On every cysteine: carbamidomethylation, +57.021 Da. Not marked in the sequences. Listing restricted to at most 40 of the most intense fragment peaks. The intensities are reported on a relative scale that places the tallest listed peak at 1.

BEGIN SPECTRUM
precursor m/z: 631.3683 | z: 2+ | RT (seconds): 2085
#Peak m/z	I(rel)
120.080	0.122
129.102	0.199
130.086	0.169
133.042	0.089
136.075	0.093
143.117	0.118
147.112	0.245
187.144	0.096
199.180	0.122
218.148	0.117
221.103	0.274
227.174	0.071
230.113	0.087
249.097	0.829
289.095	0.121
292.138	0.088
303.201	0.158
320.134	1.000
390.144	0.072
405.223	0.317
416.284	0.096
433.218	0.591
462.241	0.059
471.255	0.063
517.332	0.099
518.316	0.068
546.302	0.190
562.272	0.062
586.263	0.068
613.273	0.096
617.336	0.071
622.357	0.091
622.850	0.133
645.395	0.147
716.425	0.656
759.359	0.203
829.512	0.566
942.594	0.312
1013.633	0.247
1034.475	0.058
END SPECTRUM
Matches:
1. (-18.01)-EHALLAQTLGVK: likely, 75%
What each peak is:
147.112,y_1 +K
303.201,y_3 +GV
416.284,y_4 +L
517.332,y_5 +T
645.395,y_6 +Q
716.425,y_7 +A
829.512,y_8 +L
942.594,y_9 +L
1013.633,y_10 +A
249.097,b_2 +(-18.01)-EH
320.134,b_3 +A
433.218,b_4 +L
546.302,b_5 +L
617.336,b_6 +A
129.102,y_1-H2O
130.086,y_1-NH3
221.103,a_2
292.138,a_3
405.223,a_4
622.357,precursor-H2O 2+
622.850,precursor-NH3 2+
199.180,internal-LL-CO
227.174,internal-LL
230.113,internal-QT

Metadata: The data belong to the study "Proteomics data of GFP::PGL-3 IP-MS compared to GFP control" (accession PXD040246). Taxonomy: Caenorhabditis elegans. Recorded for this sample: material: embryos; treatment: heat stress (26 °C); extract: GFP-Trap immunoprecipitation. Protein digestion was performed with trypsin. Acquisition: HCD on Orbitrap Exploris 480.